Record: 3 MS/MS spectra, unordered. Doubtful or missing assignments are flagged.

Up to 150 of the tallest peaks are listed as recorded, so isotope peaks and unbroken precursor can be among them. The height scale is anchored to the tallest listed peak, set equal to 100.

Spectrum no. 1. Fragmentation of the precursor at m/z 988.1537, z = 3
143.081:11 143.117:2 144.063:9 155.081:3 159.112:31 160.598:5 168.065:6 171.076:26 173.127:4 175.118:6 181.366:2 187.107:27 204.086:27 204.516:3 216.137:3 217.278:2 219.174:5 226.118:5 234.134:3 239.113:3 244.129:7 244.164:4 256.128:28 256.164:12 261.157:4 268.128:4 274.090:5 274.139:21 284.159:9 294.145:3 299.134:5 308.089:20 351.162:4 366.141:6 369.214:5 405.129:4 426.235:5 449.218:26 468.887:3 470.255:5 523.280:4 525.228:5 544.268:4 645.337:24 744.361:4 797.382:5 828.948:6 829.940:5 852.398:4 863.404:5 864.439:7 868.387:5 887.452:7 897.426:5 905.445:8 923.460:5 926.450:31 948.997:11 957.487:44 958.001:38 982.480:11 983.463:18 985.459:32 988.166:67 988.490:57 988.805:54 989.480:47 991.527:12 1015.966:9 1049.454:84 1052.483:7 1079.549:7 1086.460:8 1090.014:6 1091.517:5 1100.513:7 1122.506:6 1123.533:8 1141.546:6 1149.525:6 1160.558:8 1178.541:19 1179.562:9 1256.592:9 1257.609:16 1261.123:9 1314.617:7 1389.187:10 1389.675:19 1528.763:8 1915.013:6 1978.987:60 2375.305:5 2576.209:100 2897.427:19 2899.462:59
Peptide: no confident match
Measured neutral mass: 2961.439 Da

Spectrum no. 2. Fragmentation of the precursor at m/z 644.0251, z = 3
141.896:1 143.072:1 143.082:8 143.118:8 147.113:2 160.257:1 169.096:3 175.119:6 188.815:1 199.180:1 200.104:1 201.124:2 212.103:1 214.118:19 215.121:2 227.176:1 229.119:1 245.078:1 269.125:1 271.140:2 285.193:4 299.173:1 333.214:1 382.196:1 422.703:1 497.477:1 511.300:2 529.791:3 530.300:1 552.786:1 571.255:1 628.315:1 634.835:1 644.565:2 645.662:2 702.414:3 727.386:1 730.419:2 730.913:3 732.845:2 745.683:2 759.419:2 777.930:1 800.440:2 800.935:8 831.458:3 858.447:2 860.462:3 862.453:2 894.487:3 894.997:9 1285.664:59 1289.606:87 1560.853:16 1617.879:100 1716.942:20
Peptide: AAAVGTANK[+28.0313]STVEGIQASVK (more likely than not)
Measured neutral mass: 1929.053 Da
Matched peaks:
y16	1617.879
b14	1285.664
y17	1716.942
b3	214.118
y15	1560.853
b2	143.082
y16-NH3++	800.935
y18++	894.487
y7	702.414
y8	831.458
y16-H2O++	800.440
y14++	730.419
b3 isotope	215.121
internal TV	201.124
y1	147.113
b14-NH3++	634.835
internal QA	200.104
y3	333.214
internal VE	229.119
internal GIQ	299.173

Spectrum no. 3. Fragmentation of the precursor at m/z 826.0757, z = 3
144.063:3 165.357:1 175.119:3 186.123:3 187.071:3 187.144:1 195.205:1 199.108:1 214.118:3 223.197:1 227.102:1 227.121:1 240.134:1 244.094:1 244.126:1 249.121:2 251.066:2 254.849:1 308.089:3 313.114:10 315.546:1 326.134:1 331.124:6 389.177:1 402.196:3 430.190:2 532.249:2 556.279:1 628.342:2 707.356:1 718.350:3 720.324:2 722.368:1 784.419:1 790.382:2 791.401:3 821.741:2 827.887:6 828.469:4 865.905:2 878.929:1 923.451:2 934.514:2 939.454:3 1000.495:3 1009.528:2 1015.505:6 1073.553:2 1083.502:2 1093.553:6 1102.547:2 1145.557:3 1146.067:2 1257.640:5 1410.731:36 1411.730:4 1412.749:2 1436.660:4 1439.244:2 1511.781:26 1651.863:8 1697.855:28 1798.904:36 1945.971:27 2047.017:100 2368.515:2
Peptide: DASGVTFTWTPSSGK[+14.0157]SAVQGPPER (less likely)
Measured neutral mass: 2475.205 Da
Matched peaks:
y19	2047.017
y17	1798.904
y14	1410.731
y16	1697.855
y18	1945.971
y15	1511.781
b4-H2O	313.114
y19-NH3++	1015.505
y21-NH3++	1093.553
b4	331.124
y14 isotope	1411.730
y1	175.119
b2	187.071
a5	402.196
y9-NH3	923.451
b5	430.190
y20++	1073.553
internal TF	249.121
internal TP	199.108
internal PE	227.102

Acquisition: The sample material stems from Homo sapiens. Observational proteomic study comparing podocyte proteins in laser-microdissected glomeruli from kidney biopsies of adults with minimal change disease and primary focal segmental glomerulosclerosis against membranous nephropathy (proteinuric control) and time-zero kidney transplant biopsies (nonproteinuric control). Each case was processed and analysed separately by label-free LC-MS/MS. The protease here was trypsin. The experiment used Q Exactive as its mass spectrometer.